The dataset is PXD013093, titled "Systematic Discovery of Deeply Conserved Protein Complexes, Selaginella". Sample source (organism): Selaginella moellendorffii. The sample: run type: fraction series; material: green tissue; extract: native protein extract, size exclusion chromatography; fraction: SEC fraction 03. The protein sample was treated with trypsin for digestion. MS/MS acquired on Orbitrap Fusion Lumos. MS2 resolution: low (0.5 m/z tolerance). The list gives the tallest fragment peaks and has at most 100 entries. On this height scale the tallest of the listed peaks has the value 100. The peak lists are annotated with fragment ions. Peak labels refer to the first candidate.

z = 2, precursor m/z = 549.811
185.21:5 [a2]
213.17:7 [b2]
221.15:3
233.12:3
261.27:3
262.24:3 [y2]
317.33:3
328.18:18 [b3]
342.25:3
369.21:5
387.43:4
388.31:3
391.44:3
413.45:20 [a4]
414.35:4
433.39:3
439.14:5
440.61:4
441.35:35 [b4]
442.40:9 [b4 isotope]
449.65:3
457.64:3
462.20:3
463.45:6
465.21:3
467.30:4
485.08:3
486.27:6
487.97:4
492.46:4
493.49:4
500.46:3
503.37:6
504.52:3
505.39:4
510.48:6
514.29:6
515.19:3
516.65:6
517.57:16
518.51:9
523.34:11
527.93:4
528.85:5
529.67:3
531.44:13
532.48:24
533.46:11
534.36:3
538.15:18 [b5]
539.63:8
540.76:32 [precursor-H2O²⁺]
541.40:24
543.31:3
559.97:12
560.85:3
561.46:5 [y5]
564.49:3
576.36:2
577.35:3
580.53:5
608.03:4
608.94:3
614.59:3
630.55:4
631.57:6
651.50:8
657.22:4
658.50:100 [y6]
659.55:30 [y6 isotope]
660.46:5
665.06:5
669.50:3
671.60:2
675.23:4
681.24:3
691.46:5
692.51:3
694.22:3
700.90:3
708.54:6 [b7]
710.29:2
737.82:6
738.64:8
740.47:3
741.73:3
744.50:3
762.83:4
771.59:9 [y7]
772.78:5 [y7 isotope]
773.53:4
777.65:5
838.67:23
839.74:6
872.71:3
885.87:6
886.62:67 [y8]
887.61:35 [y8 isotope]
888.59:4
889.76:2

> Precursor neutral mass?
Evaluating 2 × (m/z − 1.00728) gives 1097.607 Da.

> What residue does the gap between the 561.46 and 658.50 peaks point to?
The interval measures 97.04 and matches proline (P), residue mass 97.05.

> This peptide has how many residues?
It has 10 residues.

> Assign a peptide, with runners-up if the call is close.
1. LVDLPGLESR - 0.99

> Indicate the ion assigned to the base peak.
Identity of m/z 658.50: y6 - the last 6 residues (PGLESR), charge 1+.